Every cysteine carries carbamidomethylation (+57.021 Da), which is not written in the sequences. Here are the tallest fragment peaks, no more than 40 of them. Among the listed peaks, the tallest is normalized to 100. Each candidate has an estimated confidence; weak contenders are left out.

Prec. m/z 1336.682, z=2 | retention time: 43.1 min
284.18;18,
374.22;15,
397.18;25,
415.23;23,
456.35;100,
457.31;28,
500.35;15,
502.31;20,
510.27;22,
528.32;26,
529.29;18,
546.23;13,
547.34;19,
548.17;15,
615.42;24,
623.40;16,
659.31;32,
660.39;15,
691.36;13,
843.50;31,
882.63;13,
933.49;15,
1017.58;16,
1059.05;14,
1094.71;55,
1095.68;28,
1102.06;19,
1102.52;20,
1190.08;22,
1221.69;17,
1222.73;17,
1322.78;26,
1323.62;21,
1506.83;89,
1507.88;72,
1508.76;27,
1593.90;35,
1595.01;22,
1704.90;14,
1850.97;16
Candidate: IITSIMYEQSPSTSYQDILQQVK - 0.99
PTMs: none; Formula: C118H190N28O40S; Calculated monoisotopic mass: 2671.3415 Da; Share of listed intensity explained: 55%; Bonds covered: 12 of 22; From protein: Thymidylate synthase complementing protein ThyX (Nmar_0698, A9A4A5); Location: 333-355; Taxon: Nitrosopumilus maritimus; Precursor neutral mass: 2671.349 Da; Order not fixed by the main ion series: I1-S4, E8-Q9, P11-S12, S14-Q16, D17-I18, Q21-K23
Marked peaks: {"y3": 374.22, "b4-H2O": 397.18, "b4": 415.23, "a5": 500.35, "y4": 502.31, "b5-H2O": 510.27, "b5": 528.32, "y5": 615.42, "b6": 659.31, "b6 iso1": 660.39, "y7": 843.50, "b8-H2O": 933.49, "y10": 1221.69, "y11": 1322.78, "y11 iso1": 1323.62, "y13": 1506.83, "y13 iso1": 1507.88, "y14": 1593.90, "y14 iso1": 1595.01, "y15-NH3": 1704.90, "y16": 1850.97}

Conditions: Biological source: Nitrosopumilus maritimus SCM1. Sample conditions: strain: SCM1; material: whole cells; medium: trace metal clean medium with 1 mM ammonia. The enzyme used for digestion was trypsin. For these measurements the instrument was Orbitrap Fusion. MS2 resolution: low (0.5 m/z tolerance).